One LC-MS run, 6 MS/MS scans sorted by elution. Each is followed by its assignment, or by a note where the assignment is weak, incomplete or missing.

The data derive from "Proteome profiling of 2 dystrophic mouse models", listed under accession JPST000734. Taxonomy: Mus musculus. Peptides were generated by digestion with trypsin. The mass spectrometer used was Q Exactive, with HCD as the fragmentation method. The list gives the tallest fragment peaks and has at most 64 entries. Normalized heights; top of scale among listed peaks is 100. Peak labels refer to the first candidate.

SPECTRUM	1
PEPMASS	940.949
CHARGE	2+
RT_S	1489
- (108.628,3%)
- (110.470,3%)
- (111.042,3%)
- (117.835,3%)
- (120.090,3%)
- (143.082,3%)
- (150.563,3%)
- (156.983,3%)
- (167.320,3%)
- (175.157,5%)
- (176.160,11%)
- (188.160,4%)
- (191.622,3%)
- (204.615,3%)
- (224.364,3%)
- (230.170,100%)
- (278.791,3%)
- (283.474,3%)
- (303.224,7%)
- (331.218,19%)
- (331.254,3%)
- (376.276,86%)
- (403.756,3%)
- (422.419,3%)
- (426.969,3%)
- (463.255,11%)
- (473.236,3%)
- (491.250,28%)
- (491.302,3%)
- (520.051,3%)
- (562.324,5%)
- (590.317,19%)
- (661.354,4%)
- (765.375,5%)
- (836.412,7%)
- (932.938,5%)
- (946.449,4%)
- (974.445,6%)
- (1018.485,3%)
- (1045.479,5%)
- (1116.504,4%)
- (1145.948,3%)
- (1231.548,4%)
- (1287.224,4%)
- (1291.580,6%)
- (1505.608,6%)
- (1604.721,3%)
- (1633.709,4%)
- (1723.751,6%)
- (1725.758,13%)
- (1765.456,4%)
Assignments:
mz,ion
143.08,int AA
230.17,tag ion
303.22,a1
331.22,b1
376.28,y1
463.26,a2
473.24,b2-H2O
491.25,b2
491.30,y2
562.32,a3
590.32,b3
661.35,b4
765.38,y4
836.41,y5
946.45,a7
974.45,b7
1045.48,b8
1291.58,y10
1505.61,b12
Call: [+229.1629]-TC[+57.0215]VAD[-18.0106]ESAANC[+57.0215]DK[+229.1629]
Confidence in the match: 65%
Competing matches: [+229.1629]-TC[+57.0215]VADE[-18.0106]SAANC[+57.0215]DK[+229.1629] [10%]; [+229.1629]-TC[+57.0215]VADES[-18.0106]AANC[+57.0215]DK[+229.1629] [10%]
The peaks do not settle the modification site.
Taxon: Mus musculus

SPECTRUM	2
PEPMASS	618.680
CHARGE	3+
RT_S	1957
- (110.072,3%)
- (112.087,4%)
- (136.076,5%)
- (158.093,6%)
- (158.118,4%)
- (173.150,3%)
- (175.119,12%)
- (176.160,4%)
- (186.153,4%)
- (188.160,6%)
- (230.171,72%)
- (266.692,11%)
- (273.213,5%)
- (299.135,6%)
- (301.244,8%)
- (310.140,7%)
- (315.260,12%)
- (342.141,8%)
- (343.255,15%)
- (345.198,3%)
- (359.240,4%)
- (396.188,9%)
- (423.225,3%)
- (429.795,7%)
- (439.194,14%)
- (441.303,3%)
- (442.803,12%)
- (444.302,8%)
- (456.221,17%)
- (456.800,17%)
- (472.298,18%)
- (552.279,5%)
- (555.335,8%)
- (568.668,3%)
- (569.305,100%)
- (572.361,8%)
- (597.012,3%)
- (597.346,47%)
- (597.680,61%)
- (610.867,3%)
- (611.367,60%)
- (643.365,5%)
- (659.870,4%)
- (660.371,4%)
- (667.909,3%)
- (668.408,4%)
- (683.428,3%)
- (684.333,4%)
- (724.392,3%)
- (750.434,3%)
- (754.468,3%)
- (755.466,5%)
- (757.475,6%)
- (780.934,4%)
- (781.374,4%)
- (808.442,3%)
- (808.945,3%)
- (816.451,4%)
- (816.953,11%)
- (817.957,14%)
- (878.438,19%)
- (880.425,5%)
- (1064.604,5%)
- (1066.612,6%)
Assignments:
mz,ion
112.09,imm R-NH3
158.09,y1-NH3
175.12,y1
230.17,tag ion
310.14,int PPD
315.26,a1
342.14,y3-NH3
343.26,b1
423.23,int PPDI
439.19,y4-NH3
444.30,a2
456.22,y4
472.30,b2
552.28,y5-NH3
555.34,b3-CH4SO
569.31,y5
597.35,precursor-CH4SO(3+)
597.68,precursor-CH4SO(3+) isotope
643.37,b7(2+)
684.33,y6
878.44,y8
Call: [+229.1629]-LEM[+15.9949]K[+229.1629]PPDIPD[-18.0106]SR
Confidence in the match: 75%
Competing matches: [+229.1629]-LEM[+15.9949]K[+229.1629]PPDIPDS[-18.0106]R [10%]
The peaks do not settle the modification site.
Taxon: Mus musculus

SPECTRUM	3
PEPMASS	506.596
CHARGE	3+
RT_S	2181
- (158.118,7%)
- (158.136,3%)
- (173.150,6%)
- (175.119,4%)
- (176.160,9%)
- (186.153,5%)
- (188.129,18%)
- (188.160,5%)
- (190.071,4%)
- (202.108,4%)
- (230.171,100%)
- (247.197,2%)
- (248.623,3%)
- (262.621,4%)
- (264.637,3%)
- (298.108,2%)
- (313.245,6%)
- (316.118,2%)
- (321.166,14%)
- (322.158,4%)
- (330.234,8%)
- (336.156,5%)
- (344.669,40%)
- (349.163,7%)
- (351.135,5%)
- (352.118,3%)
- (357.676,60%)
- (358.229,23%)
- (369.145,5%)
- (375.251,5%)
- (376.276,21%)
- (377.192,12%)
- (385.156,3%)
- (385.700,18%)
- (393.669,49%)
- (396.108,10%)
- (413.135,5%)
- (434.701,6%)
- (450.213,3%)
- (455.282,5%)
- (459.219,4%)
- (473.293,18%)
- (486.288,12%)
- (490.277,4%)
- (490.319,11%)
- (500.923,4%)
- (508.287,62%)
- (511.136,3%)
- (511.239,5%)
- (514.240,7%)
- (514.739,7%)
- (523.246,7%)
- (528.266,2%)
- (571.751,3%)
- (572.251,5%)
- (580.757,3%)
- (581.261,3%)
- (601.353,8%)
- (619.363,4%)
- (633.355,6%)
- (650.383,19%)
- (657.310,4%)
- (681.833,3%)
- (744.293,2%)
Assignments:
mz,ion
230.17,tag ion
330.23,a1
358.23,b1
376.28,y1
385.70,y4(2+)
396.11,int DLE[+37.9469]
434.70,y5-NH3(2+)
473.29,y2-NH3
486.29,b2
490.32,y2
500.92,precursor-NH3(3+)
633.36,b3
657.31,y3
Call: [+229.1629]-QQFDLENK[+229.1629] with a calcium ion in place of two protons (+37.947 Da); the site is not settled
Confidence in the match: 90%
Taxon: Mus musculus

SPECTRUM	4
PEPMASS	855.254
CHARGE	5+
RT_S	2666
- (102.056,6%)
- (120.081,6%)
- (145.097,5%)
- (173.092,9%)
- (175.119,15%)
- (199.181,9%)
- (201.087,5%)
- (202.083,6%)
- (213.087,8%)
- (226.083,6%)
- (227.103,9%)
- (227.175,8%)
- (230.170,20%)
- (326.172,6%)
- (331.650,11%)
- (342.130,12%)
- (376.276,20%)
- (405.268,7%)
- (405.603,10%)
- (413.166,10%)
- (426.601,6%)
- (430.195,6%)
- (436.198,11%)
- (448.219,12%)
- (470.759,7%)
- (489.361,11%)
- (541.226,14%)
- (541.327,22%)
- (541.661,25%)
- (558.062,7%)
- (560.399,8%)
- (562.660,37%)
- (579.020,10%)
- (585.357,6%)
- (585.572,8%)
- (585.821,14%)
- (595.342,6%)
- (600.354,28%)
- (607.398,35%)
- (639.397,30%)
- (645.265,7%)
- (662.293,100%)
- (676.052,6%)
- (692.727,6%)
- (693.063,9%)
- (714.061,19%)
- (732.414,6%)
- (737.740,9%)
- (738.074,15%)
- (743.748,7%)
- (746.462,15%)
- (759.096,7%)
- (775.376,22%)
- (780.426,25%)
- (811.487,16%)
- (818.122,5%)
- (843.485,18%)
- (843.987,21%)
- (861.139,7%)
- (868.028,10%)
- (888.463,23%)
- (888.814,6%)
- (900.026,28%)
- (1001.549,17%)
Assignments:
mz,ion
102.06,imm E
145.10,int TA-CO
173.09,int TA
175.12,y1
199.18,int II-CO
201.09,int AE
202.08,int NS
227.10,int PE
227.18,int II
230.17,tag ion
326.17,int DIP
331.65,y5(2+)
342.13,int PED
413.17,int PEDA
426.60,b5(3+)
436.20,y3
541.23,int PEDAQ
562.66,b9(3+)
600.35,b10(3+)
639.40,b5(2+)
645.27,y5-NH3
662.29,y5
714.06,b13(3+)
737.74,b14(3+)
738.07,b14(3+) isotope
775.38,y6
780.43,b15(3+)
818.12,b16(3+)
843.49,b9(2+)
843.99,b9(2+) isotope
861.14,b17(3+)
888.46,y7
900.03,b10(2+)
1001.55,y8
Call: [+229.1629]-K[+229.1629]AM[+15.9949]K[+229.1629]DGVHDIPEDAQLETAENSSVIIIPEC[+57.0215]TR at M+2
Confidence in the match: 80%
Competing matches: [+229.1629]-K[+229.1629]AM[+15.9949]K[+229.1629]DGVHDIPEDAQLETAEN[+0.9840]SSVIIIPEC[+57.0215]TR at M+1 [5%]; other [15%]
Deamidation and a 13C precursor both add about 1 Da.
Taxon: Mus musculus

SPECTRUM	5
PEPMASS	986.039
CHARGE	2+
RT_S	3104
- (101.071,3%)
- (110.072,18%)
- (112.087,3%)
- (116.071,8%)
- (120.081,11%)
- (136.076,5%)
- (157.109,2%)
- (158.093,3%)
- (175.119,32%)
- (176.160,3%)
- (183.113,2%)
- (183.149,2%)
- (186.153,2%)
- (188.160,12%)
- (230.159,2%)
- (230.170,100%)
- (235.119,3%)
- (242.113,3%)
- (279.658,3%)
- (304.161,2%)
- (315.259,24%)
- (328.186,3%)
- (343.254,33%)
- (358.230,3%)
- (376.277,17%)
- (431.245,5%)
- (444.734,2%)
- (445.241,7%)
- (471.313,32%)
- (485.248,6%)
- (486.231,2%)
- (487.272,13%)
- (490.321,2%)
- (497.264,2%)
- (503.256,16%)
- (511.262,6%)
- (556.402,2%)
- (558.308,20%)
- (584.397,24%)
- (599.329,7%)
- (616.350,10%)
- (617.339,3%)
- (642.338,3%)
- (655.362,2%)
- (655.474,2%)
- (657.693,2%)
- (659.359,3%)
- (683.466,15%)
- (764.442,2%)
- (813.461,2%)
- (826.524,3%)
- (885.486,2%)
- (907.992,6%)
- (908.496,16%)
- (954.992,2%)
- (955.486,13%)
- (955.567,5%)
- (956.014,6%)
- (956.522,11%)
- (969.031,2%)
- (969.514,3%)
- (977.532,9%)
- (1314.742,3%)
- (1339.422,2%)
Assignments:
mz,ion
101.07,imm Q
112.09,imm R-NH3
157.11,y1-H2O
158.09,y1-NH3
175.12,y1
230.17,tag ion
304.16,y2
315.26,a1
343.25,b1
471.31,b2
485.25,y4-H2O
486.23,y4-NH3
503.26,y4
556.40,a3
584.40,b3
642.34,y5-NH3
655.47,a4
659.36,y5
683.47,b4
826.52,b5
955.57,b6
977.53,precursor-NH3(2+)
Call: [+229.1629]-IQLVE[+14.0157]EELDRAQER
Confidence in the match: 85%
Competing matches: other [15%]
Mods: a TMT 6/10/11-plex tag on the N-terminus and methylation on E5 | Bonds covered: 10 of 13 | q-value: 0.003

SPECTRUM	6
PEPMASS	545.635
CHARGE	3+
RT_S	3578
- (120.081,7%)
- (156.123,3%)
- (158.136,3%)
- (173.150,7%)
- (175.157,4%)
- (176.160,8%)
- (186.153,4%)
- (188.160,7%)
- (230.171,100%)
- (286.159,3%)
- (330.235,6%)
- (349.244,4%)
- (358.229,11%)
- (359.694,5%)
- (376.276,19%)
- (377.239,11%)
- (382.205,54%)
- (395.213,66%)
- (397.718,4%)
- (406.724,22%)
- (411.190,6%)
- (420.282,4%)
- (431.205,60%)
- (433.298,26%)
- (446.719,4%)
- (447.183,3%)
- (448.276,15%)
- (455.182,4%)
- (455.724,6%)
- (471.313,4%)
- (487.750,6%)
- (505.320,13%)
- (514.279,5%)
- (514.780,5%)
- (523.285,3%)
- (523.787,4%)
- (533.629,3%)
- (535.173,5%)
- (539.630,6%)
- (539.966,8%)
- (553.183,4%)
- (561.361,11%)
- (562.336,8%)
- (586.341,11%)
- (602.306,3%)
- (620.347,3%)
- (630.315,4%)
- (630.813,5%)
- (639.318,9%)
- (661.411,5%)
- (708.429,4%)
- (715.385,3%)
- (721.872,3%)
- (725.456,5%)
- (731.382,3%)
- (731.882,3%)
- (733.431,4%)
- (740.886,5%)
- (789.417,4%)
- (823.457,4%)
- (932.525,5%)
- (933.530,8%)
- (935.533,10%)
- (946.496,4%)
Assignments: no assignments
Call: unknown